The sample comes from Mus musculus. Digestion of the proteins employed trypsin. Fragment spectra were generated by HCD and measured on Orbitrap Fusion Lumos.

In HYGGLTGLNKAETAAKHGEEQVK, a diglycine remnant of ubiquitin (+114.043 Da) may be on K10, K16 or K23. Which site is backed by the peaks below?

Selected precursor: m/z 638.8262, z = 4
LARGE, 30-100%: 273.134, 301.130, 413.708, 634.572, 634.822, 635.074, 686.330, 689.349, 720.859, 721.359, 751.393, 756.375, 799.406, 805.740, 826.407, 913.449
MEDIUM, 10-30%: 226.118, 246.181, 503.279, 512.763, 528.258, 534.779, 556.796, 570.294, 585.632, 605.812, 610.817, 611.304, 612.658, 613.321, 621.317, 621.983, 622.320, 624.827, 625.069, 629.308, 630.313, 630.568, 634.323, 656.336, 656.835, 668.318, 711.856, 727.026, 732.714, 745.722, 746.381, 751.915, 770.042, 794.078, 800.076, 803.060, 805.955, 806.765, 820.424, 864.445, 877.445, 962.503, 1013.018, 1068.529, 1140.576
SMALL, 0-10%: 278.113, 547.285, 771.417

Site assignment: K16 (HYGGLTGLNKAETAAK[+114.0429]HGEEQVK). For y11++ at 656.336, y12++ at 720.859 and y13++ at 756.375, K16 gives a match and placement on K10 gives none. The assignment to K16 agrees with y7++ at 413.708, y6 at 689.349 and y7 at 826.407, while the assignment to K23 does not.

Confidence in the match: 99%
Assigned peaks: y2 246.181 | a2 273.134 | internal YGG 278.113 | b2 301.130 | y7++ 413.708 | y4 503.279 | b10-NH3++ 512.763 | b5 528.258 | y8++ 534.779 | y14+++ 547.285 | b11++ 556.796 | y9++ 570.294 | y10++ 605.812 | b6-H2O 611.304 | b12++ 621.317 | b17+++ 621.983 | b17+++ iso1 622.320 | b6 629.308 | precursor-H2O++++ 634.323 | precursor-NH3++++ 634.572 | precursor-NH3++++ iso1 634.822 | precursor-NH3++++ iso2 635.074 | y11++ 656.336 | y11++ iso1 656.835 | b7-H2O 668.318 | b7 686.330 | y6 689.349 | y12-H2O++ 711.856 | y12++ 720.859 | y12++ iso1 721.359 | b20+++ 727.026 | y21+++ 751.393 | y13++ 756.375 | a8 771.417 | b8 799.406 | y22+++ 805.740 | y14++ 820.424 | y7 826.407 | y15++ 877.445 | b9 913.449 | y17++ 962.503 | y18++ 1013.018 | y8 1068.529